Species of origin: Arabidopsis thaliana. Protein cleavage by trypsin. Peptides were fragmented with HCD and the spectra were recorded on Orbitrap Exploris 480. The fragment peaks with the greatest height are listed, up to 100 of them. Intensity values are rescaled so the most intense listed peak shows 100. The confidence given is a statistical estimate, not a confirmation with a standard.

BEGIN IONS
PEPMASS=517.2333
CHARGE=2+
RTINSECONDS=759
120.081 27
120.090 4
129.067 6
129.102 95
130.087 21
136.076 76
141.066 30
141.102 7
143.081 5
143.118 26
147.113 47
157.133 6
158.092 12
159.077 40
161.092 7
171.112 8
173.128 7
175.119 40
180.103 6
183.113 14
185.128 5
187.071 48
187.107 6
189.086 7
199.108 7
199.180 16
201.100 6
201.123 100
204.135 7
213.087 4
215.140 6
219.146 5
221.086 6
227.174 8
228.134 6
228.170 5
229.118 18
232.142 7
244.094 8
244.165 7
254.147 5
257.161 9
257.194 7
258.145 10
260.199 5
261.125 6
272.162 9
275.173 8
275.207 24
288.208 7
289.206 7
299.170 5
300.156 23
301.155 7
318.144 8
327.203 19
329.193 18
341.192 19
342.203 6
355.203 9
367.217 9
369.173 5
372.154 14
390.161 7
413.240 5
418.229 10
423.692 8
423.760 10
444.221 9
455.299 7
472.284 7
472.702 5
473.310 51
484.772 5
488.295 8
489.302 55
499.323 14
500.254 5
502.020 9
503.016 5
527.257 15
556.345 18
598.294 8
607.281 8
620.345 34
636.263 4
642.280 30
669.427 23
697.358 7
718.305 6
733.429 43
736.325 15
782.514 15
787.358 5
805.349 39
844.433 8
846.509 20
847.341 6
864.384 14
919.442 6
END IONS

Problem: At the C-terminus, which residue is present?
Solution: That is lysine (K).

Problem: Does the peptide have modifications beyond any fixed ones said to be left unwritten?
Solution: No modifications to list.

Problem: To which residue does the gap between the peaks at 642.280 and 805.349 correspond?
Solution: Measured gap 163.069 versus residue mass 163.063: a match to tyrosine (Y).

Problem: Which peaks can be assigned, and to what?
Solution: 147.113 -> y(1); 204.135 -> y(2); 341.192 -> y(3); 527.257 -> y(5); 642.280 -> y(6); 805.349 -> y(7); 229.118 -> b(2); 129.102 -> y(1)-18; 130.087 -> y(1)-17; 187.107 -> y(2)-17; 201.123 -> a(2); 136.076 -> imm(Y)

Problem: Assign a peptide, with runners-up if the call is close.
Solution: DLYDADHGK - high

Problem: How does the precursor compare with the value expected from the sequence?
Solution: We calculate m/z 517.2329, so the error is +0.8 ppm.

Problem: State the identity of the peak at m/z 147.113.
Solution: The peak at m/z 147.113 is the ion y(1), which here means the last residue (K), charge 1+.

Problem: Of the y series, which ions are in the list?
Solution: y1, y2, y3, y5, y6 and y7.

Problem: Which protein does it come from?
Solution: ATP sulfurylase 1, chloroplastic (APS1, Q9LIK9), residues 363 to 371; the same sequence is also encoded elsewhere (other genes: 5).